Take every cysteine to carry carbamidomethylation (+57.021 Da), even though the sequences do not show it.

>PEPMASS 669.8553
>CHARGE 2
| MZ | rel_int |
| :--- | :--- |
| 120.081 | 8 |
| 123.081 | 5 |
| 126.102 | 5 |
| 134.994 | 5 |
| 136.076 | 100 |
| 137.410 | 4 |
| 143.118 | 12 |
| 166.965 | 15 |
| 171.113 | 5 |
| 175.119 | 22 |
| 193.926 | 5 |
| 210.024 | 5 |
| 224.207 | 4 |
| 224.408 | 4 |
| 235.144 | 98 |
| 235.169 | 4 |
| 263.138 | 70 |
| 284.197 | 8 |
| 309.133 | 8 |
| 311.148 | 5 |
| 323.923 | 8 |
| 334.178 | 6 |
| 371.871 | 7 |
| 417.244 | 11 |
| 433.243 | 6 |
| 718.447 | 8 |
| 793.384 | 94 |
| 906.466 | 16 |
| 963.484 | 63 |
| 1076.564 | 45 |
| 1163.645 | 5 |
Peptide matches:
* YVLGIGGFDLER	high, 99%
Calculated mass: 1337.6980 Da; Precursor error: -1.4 ppm; Explained intensity: 84%; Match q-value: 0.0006; From protein: CobW C-terminal domain-containing protein (LOC100836558, I1IDJ6); Position in protein: 284-295; Measured neutral mass: 1337.696 Da; Cleavage: one end was not made by the enzyme
Explained peaks: 120.081 -> F immonium, 136.076 -> Y immonium, 143.118 -> LG-CO internal, 171.113 -> LG internal, 175.119 -> y1+, 235.144 -> a2+, 263.138 -> b2+, 284.197 -> LGI internal, 417.244 -> y3+, 433.243 -> b4+, 793.384 -> y7+, 906.466 -> y8+, 963.484 -> y9+, 1076.564 -> y10+

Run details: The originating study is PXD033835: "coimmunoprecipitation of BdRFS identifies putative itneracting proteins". Sampled organism(s): Brachypodium distachyon. Experimental condition: material: leaf; health: healthy; extract: co-immunoprecipitation eluate, in-gel trypsin digest. Protease for the digest: trypsin. The instrument was Q Exactive HF. The software merged each recognised isotope cluster into one peak at charge 1.